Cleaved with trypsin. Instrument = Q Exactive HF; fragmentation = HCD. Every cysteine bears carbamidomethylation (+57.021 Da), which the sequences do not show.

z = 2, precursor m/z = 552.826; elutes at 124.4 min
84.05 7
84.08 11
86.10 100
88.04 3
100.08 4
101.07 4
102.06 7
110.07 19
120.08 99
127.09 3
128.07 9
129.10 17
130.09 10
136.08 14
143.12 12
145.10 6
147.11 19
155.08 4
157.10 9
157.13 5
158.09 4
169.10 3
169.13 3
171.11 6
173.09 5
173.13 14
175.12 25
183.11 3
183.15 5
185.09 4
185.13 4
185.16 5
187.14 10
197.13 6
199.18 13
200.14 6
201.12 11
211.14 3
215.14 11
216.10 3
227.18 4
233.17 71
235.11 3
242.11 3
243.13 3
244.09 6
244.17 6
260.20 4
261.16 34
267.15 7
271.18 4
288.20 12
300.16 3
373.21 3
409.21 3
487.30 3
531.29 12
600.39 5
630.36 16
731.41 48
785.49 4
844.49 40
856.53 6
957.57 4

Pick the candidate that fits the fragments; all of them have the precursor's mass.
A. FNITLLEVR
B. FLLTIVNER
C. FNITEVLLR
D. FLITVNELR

D
Count of matched b and y ions: 2 for A, 6 for B, 3 for C and 8 for D.

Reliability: 99%
Fragment ions: 84.05 = E-H2O immonium; 86.10 = L/I immonium; 102.06 = E immonium; 120.08 = F immonium; 158.09 = y1-NH3; 173.13 = internal TV-CO; 175.12 = y1; 183.11 = internal TV-H2O; 187.14 = internal IT-CO; 197.13 = internal IT-H2O; 199.18 = internal LI-CO; 201.12 = internal TV; 215.14 = internal IT; 216.10 = internal NE-CO; 227.18 = internal LI; 233.17 = a2; 243.13 = internal EL; 244.09 = internal NE; 261.16 = b2; 271.18 = y2-NH3; 288.20 = y2; 531.29 = y4; 630.36 = y5; 731.41 = y6; 844.49 = y7; 957.57 = y8